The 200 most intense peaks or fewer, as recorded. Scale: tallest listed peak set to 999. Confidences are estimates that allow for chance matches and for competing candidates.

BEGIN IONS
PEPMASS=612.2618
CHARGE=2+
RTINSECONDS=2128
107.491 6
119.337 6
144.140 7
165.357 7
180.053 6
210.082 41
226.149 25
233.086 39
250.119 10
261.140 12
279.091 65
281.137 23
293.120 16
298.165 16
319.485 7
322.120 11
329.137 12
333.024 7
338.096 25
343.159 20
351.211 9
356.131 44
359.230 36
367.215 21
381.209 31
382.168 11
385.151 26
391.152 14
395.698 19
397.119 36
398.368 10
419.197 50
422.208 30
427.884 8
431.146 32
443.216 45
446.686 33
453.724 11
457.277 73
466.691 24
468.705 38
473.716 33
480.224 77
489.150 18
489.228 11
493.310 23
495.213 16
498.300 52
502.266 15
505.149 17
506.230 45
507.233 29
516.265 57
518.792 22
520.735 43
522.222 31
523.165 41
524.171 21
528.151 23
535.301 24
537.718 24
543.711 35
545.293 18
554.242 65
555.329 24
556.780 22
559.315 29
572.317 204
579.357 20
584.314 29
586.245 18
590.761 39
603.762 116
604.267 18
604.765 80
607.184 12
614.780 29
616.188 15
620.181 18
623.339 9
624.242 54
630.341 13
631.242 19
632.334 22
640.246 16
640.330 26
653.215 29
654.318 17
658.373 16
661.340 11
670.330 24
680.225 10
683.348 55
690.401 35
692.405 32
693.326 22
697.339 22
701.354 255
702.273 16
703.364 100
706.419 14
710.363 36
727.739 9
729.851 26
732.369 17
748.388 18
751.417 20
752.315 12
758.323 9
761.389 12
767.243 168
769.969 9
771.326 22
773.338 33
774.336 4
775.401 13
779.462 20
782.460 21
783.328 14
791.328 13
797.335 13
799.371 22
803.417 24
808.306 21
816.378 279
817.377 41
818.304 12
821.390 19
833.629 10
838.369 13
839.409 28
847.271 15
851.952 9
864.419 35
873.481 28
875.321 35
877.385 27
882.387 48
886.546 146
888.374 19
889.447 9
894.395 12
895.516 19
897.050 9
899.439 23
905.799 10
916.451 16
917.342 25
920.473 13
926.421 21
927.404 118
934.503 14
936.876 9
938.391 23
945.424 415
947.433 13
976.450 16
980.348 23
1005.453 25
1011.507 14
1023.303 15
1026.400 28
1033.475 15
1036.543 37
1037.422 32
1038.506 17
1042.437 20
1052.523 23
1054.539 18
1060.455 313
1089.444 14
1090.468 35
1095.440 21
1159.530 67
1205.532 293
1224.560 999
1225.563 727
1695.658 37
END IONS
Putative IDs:
- YDEDEDGRPK - high, 99%
PTMs: none | Molecular formula: C50H74N14O22 | Calculated mass: 1222.5102 Da | Intensity explained: 26% | Cleavages seen: 7 of 9 | Measured neutral mass: 1222.509 Da | Residues the ladder does not order: G7-R8, P9-K10
Marked peaks:
279.091 b2
505.149 b4-H2O
522.222 y9-NH3²⁺
523.165 b4
524.171 b4+i
572.317 y5
683.348 y6-H2O
701.354 y6
767.243 b6
799.371 y7-NH3
816.378 y7
817.377 y7+i
927.404 y8-H2O
945.424 y8
980.348 b8
1042.437 y9-H2O
1060.455 y9

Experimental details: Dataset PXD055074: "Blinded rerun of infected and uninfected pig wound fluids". Sample organism: Sus scrofa domesticus. Proteolysis: trypsin. MS/MS acquired on timsTOF HT.